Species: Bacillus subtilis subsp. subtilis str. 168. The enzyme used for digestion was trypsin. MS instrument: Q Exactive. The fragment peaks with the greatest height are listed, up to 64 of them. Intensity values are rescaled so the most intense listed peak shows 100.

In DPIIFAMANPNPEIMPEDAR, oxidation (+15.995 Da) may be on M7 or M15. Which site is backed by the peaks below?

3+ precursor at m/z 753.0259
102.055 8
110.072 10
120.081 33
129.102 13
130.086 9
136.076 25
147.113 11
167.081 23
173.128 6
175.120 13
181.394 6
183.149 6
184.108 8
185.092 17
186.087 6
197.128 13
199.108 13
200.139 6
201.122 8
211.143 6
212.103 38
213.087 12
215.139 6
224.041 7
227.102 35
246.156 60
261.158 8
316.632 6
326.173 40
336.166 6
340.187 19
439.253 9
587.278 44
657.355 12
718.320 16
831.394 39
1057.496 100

y6 at 718.320, y7 at 831.394 and y9 at 1057.496: consistent with M7, not with M15. M7 carries the modification: DPIIFAM[Oxidation]ANPNPEIMPEDAR.

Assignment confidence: very high, 99%
Peak assignments: 102.055 = E immonium, 120.081 = F immonium, 175.120 = y1, 183.149 = internal PI-CO, 184.108 = internal NP-CO, 185.092 = a2, 186.087 = internal AN, 199.108 = internal PE-CO, 211.143 = internal PI, 212.103 = internal NP, 213.087 = b2, 227.102 = internal PE, 246.156 = y2, 261.158 = internal IF, 326.173 = b3, 340.187 = internal PEI, 439.253 = b4, 587.278 = y5, 657.355 = b6, 718.320 = y6, 831.394 = y7, 1057.496 = y9